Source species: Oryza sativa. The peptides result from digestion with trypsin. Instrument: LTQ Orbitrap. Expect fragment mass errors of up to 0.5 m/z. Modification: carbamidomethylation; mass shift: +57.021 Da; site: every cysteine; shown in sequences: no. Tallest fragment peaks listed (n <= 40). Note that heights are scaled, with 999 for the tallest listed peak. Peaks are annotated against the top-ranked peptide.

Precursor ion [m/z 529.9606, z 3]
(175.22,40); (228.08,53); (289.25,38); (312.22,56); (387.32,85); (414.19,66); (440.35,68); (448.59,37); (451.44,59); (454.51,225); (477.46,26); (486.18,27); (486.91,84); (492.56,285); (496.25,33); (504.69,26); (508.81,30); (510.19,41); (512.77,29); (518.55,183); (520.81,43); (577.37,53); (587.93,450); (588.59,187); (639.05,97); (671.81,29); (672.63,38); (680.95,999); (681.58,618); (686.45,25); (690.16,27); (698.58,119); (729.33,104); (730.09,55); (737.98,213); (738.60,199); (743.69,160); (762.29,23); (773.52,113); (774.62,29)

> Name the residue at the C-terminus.
The residue is arginine (R).

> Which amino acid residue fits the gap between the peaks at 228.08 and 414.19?
The spacing comes out at 186.11. That corresponds to tryptophan (W), residue mass 186.08.

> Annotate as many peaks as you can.
175.22 (y1); 228.08 (b2); 289.25 (y4++); 312.22 (y2); 387.32 (y6++); 414.19 (b3); 440.35 (y3); 451.44 (y7++); 454.51 (y10+++); 492.56 (y11+++); 577.37 (y4); 587.93 (y9++); 639.05 (b10++); 680.95 (y10++); 698.58 (b11-H2O++); 737.98 (y11++); 773.52 (y6); 774.62 (y6 isotope)

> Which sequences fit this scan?
INWLCKPVHKHR
Certainty: secure
Not ruled out: none found